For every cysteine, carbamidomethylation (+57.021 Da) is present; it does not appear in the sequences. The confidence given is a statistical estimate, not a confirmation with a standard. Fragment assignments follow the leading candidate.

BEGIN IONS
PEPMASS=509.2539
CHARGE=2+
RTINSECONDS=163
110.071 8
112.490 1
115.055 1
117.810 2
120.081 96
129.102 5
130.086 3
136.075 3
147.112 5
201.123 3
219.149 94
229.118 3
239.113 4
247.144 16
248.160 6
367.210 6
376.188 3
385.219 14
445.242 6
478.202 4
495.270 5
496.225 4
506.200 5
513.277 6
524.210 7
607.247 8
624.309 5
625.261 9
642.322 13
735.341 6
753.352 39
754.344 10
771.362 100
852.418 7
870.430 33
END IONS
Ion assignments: {"147.11": "y1", "248.16": "y2", "385.22": "y3", "513.28": "y4", "642.32": "y5", "771.36": "y6", "870.43": "y7", "247.14": "b2", "376.19": "b3", "129.10": "y1-H2O", "130.09": "y1-NH3", "367.21": "y3-H2O", "495.27": "y4-H2O", "624.31": "y5-H2O", "753.35": "y6-H2O", "852.42": "y7-H2O", "219.15": "a2", "201.12": "int VE-CO", "229.12": "int VE", "239.11": "int HT", "524.21": "int EEQH", "110.07": "immonium H", "120.08": "immonium F"}
Call: FVEEQHTK
Estimated confidence: very strong, 99%
Molecular formula: C45H68N12O15
Theoretical neutral mass: 1016.4927 Da
Precursor mass error: +0.5 ppm
Intensity explained: 89%
Cleavages seen: 7 of 7
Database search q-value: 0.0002
Order not fixed by the main ion series: none

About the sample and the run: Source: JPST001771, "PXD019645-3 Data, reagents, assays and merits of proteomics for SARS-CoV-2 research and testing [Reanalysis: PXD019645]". Experimental condition: material: cells. The sample was digested using trypsin. The experiment used Orbitrap Fusion Lumos as its mass spectrometer.